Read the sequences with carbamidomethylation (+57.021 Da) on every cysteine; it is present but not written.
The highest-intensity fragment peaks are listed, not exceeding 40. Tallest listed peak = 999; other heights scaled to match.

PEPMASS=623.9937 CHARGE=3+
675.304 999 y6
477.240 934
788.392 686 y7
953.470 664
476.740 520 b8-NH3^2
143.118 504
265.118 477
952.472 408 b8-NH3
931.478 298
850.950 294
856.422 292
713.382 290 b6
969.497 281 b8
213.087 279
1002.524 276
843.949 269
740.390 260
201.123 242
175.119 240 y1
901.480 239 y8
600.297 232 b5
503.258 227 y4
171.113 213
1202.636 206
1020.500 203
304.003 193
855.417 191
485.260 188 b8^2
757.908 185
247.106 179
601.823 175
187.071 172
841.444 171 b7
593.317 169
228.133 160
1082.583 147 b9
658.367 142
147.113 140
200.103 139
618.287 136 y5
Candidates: {"KQEVDLQQLIGDAQER": "confident, 99%"}
Calculated mass: 1868.9592 Da
Error: +0.0 ppm
Matched intensity: 40%
Source protein: Gasdermin E (GSDME, E1BFC3)
Residues: 120-135
Organism: Bos taurus
Precursor neutral mass: 1868.959 Da

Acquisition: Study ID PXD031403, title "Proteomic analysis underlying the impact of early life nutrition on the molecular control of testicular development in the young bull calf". The sample was sourced from Bos taurus. Conditions of this sample: material: testes parenchyma. The proteins were cleaved with trypsin. Fragmentation by HCD; spectra measured on Q Exactive.